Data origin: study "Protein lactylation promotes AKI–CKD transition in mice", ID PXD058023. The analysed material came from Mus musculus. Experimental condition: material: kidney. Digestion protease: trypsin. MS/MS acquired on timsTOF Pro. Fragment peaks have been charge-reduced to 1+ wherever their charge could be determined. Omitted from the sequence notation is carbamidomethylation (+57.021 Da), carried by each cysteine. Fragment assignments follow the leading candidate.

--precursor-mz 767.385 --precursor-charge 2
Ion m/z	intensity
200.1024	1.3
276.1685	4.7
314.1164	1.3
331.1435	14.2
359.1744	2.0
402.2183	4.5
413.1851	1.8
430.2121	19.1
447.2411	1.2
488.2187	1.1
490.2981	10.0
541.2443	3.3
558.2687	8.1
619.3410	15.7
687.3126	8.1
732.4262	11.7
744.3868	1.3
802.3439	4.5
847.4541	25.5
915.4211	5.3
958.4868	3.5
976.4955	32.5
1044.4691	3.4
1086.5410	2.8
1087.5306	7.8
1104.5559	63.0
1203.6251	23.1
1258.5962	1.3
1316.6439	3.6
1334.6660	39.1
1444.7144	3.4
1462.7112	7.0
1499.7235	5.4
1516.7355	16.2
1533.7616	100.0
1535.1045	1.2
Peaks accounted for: 200.1024 = b2; 276.1685 = y2; 314.1164 = b3-NH3; 331.1435 = b3; 359.1744 = int QMV; 402.2183 = a4; 413.1851 = b4-NH3; 430.2121 = b4; 488.2187 = int MVQE; 490.2981 = y3; 541.2443 = b5-NH3; 558.2687 = b5; 619.3410 = y4; 687.3126 = b6; 732.4262 = y5; 802.3439 = b7; 847.4541 = y6; 915.4211 = b8; 958.4868 = y7-H2O; 976.4955 = y7; 1044.4691 = b9; 1086.5410 = y8-H2O; 1087.5306 = y8-NH3; 1104.5559 = y8; 1203.6251 = y9; 1258.5962 = b10; 1316.6439 = y10-H2O; 1334.6660 = y10; 1444.7144 = y11-H2O; 1462.7112 = y11; 1533.7616 = precursor
Best match: AQMVQEDLEK[+86.0368]TR
ID confidence: probable, 90%
Alternatives: none found
Monoisotopic mass: 1532.7505 Da | Protein's organism: Mus musculus | Precursor neutral mass: 1532.755 Da | Residues whose order the peaks leave open: T11-R12